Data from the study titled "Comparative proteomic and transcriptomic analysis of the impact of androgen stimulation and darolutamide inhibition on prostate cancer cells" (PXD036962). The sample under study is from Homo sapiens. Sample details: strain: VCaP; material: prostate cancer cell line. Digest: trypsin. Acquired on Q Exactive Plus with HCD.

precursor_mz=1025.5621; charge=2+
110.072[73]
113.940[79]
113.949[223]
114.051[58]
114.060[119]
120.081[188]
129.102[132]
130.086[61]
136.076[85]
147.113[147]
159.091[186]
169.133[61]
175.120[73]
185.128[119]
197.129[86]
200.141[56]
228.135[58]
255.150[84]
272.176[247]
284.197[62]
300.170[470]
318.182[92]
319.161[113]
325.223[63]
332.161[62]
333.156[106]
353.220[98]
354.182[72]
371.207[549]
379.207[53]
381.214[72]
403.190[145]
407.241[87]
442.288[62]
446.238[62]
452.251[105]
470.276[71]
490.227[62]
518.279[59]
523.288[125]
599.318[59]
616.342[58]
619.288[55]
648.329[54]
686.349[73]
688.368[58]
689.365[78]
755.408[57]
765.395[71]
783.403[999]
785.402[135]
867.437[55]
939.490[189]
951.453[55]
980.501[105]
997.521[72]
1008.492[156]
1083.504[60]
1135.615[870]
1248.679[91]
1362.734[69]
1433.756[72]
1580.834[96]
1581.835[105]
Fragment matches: 147.113 y1, 381.214 y3, 452.251 y4, 523.288 y5, 686.349 y6, 783.403 y7, 939.490 y9, 1135.615 y11, 1362.734 y13, 1580.834 y15, 300.170 b2, 371.207 b3, 470.276 b4, 129.102 y1-18, 130.086 y1-17, 765.395 y7-18, 616.342 y12-17^2, 785.402 b7-17, 1581.835 b15-17, 272.176 a2, 169.133 int(PV-28), 185.128 int(LA), 197.129 int(PV), 200.141 int(NL-28), 228.135 int(NL), 284.197 int(LAV), 318.182 int(AVF), 332.161 int(PYA), 333.156 int(FAN), 353.220 int(PVGV), 446.238 int(FANL), 490.227 int(PYAAS), 120.081 immonium F, 136.076 immonium Y, 159.091 immonium W
Candidates, best first:
#1 WLAVFANLPVGVPYAASFK | 99%
Mods: none
Formula: C102H148N22O23
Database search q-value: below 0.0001
Species: Homo sapiens
Precursor neutral mass: 2049.110 Da
Order not shown by the fragments: W1-L2, F5-A6, N7-L8, P9-V10, G11-V12, S17-F18